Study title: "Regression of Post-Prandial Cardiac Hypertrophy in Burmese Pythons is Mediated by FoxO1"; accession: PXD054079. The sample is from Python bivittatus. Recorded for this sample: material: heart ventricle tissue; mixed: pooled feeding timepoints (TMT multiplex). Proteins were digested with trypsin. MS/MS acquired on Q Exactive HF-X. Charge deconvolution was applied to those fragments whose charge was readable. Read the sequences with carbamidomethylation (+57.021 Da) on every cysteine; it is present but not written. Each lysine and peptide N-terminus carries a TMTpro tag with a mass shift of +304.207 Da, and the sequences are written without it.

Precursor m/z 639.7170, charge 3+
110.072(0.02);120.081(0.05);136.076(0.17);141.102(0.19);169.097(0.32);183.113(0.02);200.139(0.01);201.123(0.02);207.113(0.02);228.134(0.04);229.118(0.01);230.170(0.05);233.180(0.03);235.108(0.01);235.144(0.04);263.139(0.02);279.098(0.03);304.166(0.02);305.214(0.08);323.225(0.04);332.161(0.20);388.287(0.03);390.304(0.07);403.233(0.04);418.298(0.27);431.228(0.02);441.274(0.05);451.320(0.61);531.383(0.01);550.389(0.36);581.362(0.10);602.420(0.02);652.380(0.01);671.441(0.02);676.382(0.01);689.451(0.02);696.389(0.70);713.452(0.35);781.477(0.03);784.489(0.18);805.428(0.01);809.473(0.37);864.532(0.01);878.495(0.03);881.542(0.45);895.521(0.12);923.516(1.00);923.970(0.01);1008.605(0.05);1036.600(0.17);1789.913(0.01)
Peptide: IYDLNIPAYVK, 99%
Molecular formula: C79[13C]14H147N15[15N]4O23
Monoisotopic mass: 1916.1268 Da
Precursor error: +1.2 ppm
Bond coverage: 10 of 10
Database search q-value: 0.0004
Precursor neutral mass: 1916.129 Da
Stretches of unproven order: none
Annotation: Y immonium at 136.076, internal PA-CO at 141.102, internal PA at 169.097, internal LN-CO at 200.139, internal DL-CO at 201.123, internal AY-CO at 207.113, internal LN at 228.134, internal DL at 229.118, internal AY at 235.108, internal YV-CO at 235.144, internal YV at 263.139, internal YD at 279.098, intact tag at 305.214, internal PAY at 332.161, a1 at 390.304, b1 at 418.298, internal PAYV at 431.228, y5^2+ at 441.274, y1 at 451.320, y2 at 550.389, b2 at 581.362, b3 at 696.389, y3 at 713.452, a4 at 781.477, y4 at 784.489, b4 at 809.473, y5 at 881.542, a5 at 895.521, b5 at 923.516, a6 at 1008.605, b6 at 1036.600